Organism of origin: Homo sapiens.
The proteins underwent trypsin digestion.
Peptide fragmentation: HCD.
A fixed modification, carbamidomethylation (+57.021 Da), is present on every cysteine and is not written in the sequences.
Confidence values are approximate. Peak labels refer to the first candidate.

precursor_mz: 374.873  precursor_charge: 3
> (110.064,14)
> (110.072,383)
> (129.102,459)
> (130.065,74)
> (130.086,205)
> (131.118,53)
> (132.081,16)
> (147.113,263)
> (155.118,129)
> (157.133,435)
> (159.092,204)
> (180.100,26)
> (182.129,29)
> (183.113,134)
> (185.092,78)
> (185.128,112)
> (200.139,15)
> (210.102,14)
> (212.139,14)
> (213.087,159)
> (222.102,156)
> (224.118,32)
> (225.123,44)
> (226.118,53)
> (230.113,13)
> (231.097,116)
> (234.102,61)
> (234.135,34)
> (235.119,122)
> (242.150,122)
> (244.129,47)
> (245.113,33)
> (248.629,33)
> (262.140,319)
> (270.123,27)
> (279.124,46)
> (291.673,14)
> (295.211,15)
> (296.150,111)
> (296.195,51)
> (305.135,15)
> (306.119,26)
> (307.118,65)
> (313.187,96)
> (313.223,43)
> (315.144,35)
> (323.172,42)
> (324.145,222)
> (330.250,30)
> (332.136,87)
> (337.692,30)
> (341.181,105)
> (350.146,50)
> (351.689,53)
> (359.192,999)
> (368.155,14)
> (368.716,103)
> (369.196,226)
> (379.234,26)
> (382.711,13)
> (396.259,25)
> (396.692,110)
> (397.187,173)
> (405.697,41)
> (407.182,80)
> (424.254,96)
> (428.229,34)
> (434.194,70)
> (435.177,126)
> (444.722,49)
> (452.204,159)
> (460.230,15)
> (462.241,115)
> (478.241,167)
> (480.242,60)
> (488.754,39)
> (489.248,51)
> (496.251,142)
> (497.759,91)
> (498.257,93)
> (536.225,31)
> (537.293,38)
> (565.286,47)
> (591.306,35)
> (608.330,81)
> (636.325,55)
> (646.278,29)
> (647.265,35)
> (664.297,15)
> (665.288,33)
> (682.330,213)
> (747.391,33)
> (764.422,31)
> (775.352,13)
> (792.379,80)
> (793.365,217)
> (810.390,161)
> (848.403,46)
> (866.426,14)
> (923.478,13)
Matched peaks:
147.113 → y1
262.140 → y2
359.192 → y3
180.100 → y3 2+
496.251 → y4
248.629 → y4 2+
682.330 → y5
810.390 → y6
405.697 → y6 2+
923.478 → y7
462.241 → y7 2+
497.759 → y8 2+
200.139 → b2
313.223 → b3
764.422 → b6
382.711 → b6 2+
488.754 → b8 2+
129.102 → y1-H2O
130.086 → y1-NH3
244.129 → y2-H2O
245.113 → y2-NH3
341.181 → y3-H2O
478.241 → y4-H2O
792.379 → y6-H2O
793.365 → y6-NH3
396.692 → y6-H2O 2+
397.187 → y6-NH3 2+
489.248 → y8-NH3 2+
182.129 → b2-H2O
183.113 → b2-NH3
295.211 → b3-H2O
296.195 → b3-NH3
424.254 → b4-NH3
212.139 → b4-H2O 2+
747.391 → b6-NH3
480.242 → b8-NH3 2+
369.196 → precursor-NH3 3+
157.133 → internal AL-CO
185.092 → internal PD-CO
185.128 → internal AL
213.087 → internal PD
235.119 → internal HP
242.150 → internal LQ
296.150 → internal WH-CO
313.187 → internal ALQ
315.144 → internal QW
324.145 → internal WH
350.146 → internal HPD
428.229 → internal LQW
452.204 → internal QWH
536.225 → internal WHPD
565.286 → internal LQWH
110.072 → imm(H)
159.092 → imm(W)
498.257 → y8 2+ isotope
Call: KALQWHPDK
Confidence: 99%
PTMs: none; Elemental formula: C52H79N15O13; Matched intensity: 77%; Protein: DnaJ homolog subfamily B member 2 (DNAJB2, P25686); Neutral mass: 1121.597 Da; Residues whose order the peaks leave open: none